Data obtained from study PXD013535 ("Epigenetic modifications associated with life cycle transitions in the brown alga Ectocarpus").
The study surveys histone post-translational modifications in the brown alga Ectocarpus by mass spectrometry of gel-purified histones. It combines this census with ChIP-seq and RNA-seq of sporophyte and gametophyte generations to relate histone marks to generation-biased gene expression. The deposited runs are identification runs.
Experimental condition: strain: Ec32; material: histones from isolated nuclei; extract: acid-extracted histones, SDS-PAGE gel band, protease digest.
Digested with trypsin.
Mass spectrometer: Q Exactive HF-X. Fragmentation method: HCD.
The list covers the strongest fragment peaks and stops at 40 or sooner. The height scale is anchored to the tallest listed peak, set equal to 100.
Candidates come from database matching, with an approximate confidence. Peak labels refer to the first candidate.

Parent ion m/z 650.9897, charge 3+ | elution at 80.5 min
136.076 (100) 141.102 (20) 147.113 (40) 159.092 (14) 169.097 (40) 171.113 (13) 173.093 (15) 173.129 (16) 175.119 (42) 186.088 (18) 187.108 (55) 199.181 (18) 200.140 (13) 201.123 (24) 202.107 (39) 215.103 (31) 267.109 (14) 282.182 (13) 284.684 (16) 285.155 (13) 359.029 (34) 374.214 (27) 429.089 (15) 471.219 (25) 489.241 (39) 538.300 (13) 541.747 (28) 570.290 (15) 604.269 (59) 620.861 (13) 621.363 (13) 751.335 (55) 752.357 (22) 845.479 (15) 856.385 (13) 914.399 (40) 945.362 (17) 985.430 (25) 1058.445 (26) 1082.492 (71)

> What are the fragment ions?
y1: 175.119
y3: 374.214
y4: 489.241
y5: 604.269
y6: 751.335
y7: 914.399
y8: 985.430
y9: 1082.492
y9^2: 541.747
b2: 215.103
b5: 471.219
b6: 570.290
a2: 187.108
int(PA-28): 141.102
int(PA): 169.097
int(VA): 171.113
int(VT-28): 173.129
int(AN): 186.088
int(VT): 201.123
int(VAN): 285.155
Y immonium: 136.076

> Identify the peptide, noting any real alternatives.
1) DVANAVVTVPAYFN(deam)DAQR - high, 99%

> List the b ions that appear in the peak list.
b2, b5 and b6.

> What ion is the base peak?
Ion Y immonium is the peak at m/z 136.076: the immonium ion of tyrosine.

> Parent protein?
Molecular chaperones GRP78/BiP/KAR2, HSP70 superfamily (HSP, D7FQC8), residues 165 to 182.

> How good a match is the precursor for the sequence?
Referenced to the computed m/z of 650.9900, the error is -0.5 ppm.